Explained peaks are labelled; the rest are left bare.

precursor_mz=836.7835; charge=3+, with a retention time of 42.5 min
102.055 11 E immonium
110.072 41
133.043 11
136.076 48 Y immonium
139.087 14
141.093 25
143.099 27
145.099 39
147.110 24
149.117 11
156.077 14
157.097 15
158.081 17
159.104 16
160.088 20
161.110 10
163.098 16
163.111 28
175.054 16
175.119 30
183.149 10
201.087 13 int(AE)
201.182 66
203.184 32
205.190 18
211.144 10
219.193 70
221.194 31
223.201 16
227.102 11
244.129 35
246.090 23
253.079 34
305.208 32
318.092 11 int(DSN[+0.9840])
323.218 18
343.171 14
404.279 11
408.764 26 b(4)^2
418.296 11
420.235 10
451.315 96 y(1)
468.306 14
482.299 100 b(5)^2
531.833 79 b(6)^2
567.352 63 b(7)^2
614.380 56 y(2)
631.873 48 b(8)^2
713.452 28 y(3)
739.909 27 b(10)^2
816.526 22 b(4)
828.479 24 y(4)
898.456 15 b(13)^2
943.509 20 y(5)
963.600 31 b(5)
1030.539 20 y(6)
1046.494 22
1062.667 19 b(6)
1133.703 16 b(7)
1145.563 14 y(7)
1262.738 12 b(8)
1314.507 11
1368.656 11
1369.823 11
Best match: [+304.2054]-REIIFVAETDSN[+0.9840]DVYK[+304.2054]
ID confidence: confident, 99%
PTMs: an iTRAQ 8-plex tag on the N-terminus, deamidation on N12 and an iTRAQ 8-plex tag on K16
Formula: C98[13C]14H178N26[15N]2O36
Mass error: -3.3 ppm
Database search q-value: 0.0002
Protein's organism: Penaeus vannamei

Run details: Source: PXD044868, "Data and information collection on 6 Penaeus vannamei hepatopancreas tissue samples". Taxon: Penaeus vannamei. Digest: trypsin. Instrument | Q Exactive HF.